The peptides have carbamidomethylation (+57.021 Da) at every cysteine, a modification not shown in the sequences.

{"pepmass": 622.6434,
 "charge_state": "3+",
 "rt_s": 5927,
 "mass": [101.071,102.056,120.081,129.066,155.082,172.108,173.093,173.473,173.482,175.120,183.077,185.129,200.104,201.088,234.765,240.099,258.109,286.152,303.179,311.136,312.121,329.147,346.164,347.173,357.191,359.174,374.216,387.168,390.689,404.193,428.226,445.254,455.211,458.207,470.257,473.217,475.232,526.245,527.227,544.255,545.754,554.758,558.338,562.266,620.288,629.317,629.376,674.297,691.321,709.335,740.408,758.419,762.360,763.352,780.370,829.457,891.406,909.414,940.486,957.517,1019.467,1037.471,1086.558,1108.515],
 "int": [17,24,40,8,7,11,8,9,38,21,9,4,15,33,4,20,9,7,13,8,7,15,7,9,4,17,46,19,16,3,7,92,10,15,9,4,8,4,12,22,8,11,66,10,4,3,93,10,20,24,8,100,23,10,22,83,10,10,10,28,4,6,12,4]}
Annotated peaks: y1+ 175.12; y2+ 303.18; y3+ 374.22; y4+ 445.25; y5+ 558.34; y6+ 629.38; y7+ 758.42; y8+ 829.46; y9+ 957.52; y10+ 1086.56; b2+ 200.10; b4+ 404.19; b5+ 475.23; b6+ 562.27; b7+ 709.34; b8+ 780.37; b9+ 909.41; b10+ 1037.47; b11+ 1108.52; y2-NH3+ 286.15; y3-NH3+ 357.19; y4-NH3+ 428.23; y7-H2O+ 740.41; y9-NH3+ 940.49; y9-H2O++ 470.26; b2-NH3+ 183.08; b3-NH3+ 240.10; b4-NH3+ 387.17; b5-NH3+ 458.21; b6-H2O+ 544.26; b7-H2O+ 691.32; b8-H2O+ 762.36; b8-NH3+ 763.35; b9-H2O+ 891.41; b10-H2O+ 1019.47; a1+ 101.07; a2+ 172.11; AG internal 129.07; AE-CO internal 173.09; AL internal 185.13; AE internal 201.09; EQ internal 258.11; AEQ-H2O internal 311.14; AEQ internal 329.15; AGFA internal 347.17; imm(E) 102.06; imm(F) 120.08
Candidates, best first: {"QAGFASFAEQAEALAAQR": "very strong, 99%"}
Modifications: none
Elemental formula: C81H124N24O27
Monoisotopic mass: 1864.9068 Da
Precursor error: +0.9 ppm
Cleavages seen: 15 of 17
Protein: Phosphoenolpyruvate synthase (DVU_1833, Q72B07)
Organism: Nitratidesulfovibrio vulgaris
Stretches of unproven order: Q1-A2, G3-F4

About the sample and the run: Sample: Nitratidesulfovibrio vulgaris str. Hildenborough. Cell pellets freeze-thaw lysed, deoxycholate, DTT/IAA, in-solution trypsin digestion, BSA spike, C18 ziptip desalting; nanoLC C18 120-min gradient, Orbitrap Fusion positive mode, CID MS2 in ion trap, label-free. Conditions of this sample: strain: Hildenborough DSM 644; material: whole cell pellet; treatment: no sulfamethoxazole; dose: 0 µM; medium: hydrogen, acetate, sulfate; time: day 31, late stationary phase; extract: tryptic digest of crude extract. The sample was digested using trypsin. The peptide ions were fragmented by HCD; the mass spectrometer was Orbitrap Fusion.